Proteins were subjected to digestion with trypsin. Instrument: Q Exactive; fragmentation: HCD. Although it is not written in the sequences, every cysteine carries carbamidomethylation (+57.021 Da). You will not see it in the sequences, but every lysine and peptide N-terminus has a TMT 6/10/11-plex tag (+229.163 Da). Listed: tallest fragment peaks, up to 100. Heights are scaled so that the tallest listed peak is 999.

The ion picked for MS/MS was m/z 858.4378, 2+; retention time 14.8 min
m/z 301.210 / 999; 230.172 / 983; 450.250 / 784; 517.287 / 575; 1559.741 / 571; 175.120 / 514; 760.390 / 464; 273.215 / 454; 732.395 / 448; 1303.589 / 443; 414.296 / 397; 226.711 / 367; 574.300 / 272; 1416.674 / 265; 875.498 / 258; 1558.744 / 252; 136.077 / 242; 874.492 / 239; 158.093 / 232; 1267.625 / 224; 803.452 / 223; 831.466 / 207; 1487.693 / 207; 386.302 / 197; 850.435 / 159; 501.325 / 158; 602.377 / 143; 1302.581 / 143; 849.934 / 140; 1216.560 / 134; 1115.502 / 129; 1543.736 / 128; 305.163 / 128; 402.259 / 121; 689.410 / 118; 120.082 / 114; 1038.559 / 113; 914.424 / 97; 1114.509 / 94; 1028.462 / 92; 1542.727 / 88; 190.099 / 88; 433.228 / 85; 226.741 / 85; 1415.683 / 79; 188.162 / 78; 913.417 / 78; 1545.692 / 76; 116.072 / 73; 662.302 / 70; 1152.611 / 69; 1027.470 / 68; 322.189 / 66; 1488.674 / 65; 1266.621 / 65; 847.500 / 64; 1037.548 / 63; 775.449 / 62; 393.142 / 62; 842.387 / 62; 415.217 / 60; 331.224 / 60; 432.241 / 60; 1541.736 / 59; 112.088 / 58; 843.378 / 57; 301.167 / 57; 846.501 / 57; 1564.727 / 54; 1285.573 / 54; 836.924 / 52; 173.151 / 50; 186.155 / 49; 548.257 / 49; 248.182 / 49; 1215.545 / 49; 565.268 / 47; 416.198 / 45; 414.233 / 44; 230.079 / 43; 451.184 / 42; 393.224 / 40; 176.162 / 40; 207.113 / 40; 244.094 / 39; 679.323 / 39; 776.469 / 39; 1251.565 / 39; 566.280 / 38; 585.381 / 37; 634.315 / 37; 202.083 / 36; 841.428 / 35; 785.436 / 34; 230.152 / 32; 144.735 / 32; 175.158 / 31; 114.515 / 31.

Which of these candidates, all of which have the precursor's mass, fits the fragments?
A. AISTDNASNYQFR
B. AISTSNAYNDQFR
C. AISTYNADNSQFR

Choice B, AISTSNAYNDQFR. The b and y ion matches total 14 for A, 22 for B and 13 for C.

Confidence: firm
Assignments:
| m/z | ion |
|---|---|
| 175.120 | y1 |
| 322.189 | y2 |
| 450.250 | y3 |
| 565.268 | y4 |
| 679.323 | y5 |
| 842.387 | y6 |
| 913.417 | y7 |
| 1027.470 | y8 |
| 1114.509 | y9 |
| 1215.545 | y10 |
| 1302.581 | y11 |
| 1415.683 | y12 |
| 301.210 | b1 |
| 414.296 | b2 |
| 501.325 | b3 |
| 602.377 | b4 |
| 689.410 | b5 |
| 803.452 | b6 |
| 874.492 | b7 |
| 1037.548 | b8 |
| 1266.621 | b10 |
| 1541.736 | b12 |
| 158.093 | y1-NH3 |
| 305.163 | y2-NH3 |
| 432.241 | y3-H2O |
| 433.228 | y3-NH3 |
| 548.257 | y4-NH3 |
| 662.302 | y5-NH3 |
| 1285.573 | y11-NH3 |
| 785.436 | b6-H2O |
| 273.215 | a1 |
| 386.302 | a2 |
| 775.449 | a6 |
| 846.501 | a7 |
| 849.934 | parent-NH3²⁺ |
| 202.083 | internal-SN |
| 230.079 | internal-ND |
| 244.094 | internal-DQ |
| 393.142 | internal-YND |
| 112.088 | imm. R-NH3 |
| 120.082 | imm. F |
| 136.077 | imm. Y |
| 230.172 | cleaved tag |
| 843.378 | y6 isotope |
| 850.435 | parent-NH3²⁺ isotope |
| 875.498 | b7 isotope |
| 1115.502 | y9 isotope |
| 1542.727 | b12 isotope |
| 1543.736 | b12 2nd isotope |